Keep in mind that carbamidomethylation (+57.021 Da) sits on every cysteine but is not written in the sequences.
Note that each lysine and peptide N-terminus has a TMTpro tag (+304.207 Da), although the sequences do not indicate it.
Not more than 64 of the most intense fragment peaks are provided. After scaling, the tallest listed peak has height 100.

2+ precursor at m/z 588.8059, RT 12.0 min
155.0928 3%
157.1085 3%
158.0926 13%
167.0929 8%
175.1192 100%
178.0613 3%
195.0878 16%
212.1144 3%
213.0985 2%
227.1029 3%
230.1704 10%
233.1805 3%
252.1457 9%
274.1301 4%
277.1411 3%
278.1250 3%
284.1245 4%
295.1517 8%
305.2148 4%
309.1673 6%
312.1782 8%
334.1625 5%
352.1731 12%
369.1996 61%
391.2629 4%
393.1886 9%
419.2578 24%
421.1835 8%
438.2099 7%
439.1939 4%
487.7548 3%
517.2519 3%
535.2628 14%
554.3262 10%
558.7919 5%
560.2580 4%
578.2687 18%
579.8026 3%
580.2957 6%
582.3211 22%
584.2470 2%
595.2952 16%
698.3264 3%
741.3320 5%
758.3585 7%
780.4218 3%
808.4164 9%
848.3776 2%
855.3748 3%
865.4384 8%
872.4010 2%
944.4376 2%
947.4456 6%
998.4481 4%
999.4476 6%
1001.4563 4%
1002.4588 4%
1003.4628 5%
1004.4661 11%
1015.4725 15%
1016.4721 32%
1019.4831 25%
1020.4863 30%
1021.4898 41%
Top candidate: NYPEGHR
Conf.: 98%
PTMs: only the fixed ones; Molecular formula: C45[13C]7H78N14[15N]2O15; Error: -3.0 ppm; Matched intensity: 56%
Annotation: y1 (175.12) | y3 (369.20) | b1 (419.26) | b2 (582.32) | y5-NH3 (578.27) | y5 (595.30) | internal-GH (195.09) | y1-NH3 (158.09) | y3-NH3 (352.17) | a2 (554.33) | b4 (808.42) | internal-PEGH (421.18) | y2-NH3 (295.15) | y2 (312.18) | b5 (865.44) | internal-GH-CO (167.09) | y6 (758.36) | p-NH3^2 (580.30) | y6-NH3 (741.33) | cleaved tag (305.21) | internal-PEG (284.12) | a1 (391.26) | y1-H2O (157.11) | internal-PE (227.10) | a4 (780.42) | p-H2O^2 (579.80)

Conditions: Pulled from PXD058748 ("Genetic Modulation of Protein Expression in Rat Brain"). The analysed material came from Rattus norvegicus. Conditions of this sample: material: whole brain. The peptides result from digestion with trypsin. Fragment spectra were generated by HCD and measured on Orbitrap Fusion.